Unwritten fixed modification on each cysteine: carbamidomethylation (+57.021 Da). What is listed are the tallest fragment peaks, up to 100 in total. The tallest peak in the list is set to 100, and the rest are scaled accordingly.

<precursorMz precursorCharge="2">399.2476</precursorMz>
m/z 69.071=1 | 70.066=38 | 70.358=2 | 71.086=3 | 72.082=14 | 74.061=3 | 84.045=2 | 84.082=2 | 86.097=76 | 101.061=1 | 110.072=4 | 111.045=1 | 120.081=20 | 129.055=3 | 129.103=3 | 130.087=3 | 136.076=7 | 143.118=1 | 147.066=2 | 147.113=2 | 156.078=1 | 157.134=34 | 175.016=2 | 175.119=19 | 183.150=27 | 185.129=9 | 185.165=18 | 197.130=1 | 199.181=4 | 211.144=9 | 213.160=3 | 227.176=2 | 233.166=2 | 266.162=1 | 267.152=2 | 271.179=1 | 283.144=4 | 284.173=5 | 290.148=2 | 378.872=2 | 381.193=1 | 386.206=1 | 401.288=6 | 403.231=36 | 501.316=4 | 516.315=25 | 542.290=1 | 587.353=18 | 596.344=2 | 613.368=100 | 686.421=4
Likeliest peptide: ALPILDR (fair, 75%)
Observed mass: 796.481 Da
Matched peaks: 175.119 (y1), 290.148 (y2), 403.231 (y3), 516.315 (y4), 613.368 (y5), 185.129 (b2), 386.206 (y3-NH3), 596.344 (y5-NH3), 157.134 (a2), 183.150 (internal LP-CO), 199.181 (internal IL-CO), 211.144 (internal LP), 227.176 (internal IL), 70.066 (P immonium), 86.097 (L/I immonium)

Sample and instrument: In terms of species, the sample is from Enterobacter cloacae. The sample: strain: ATCC 23355; material: cell lysate; extract: streptavidin enrichment of click-labelled proteins. Cleavage enzyme: trypsin. Mass spectrometer: Q Exactive Plus. The peak lists were processed by MaxQuant, which moves fragments of known charge to their 1+ m/z.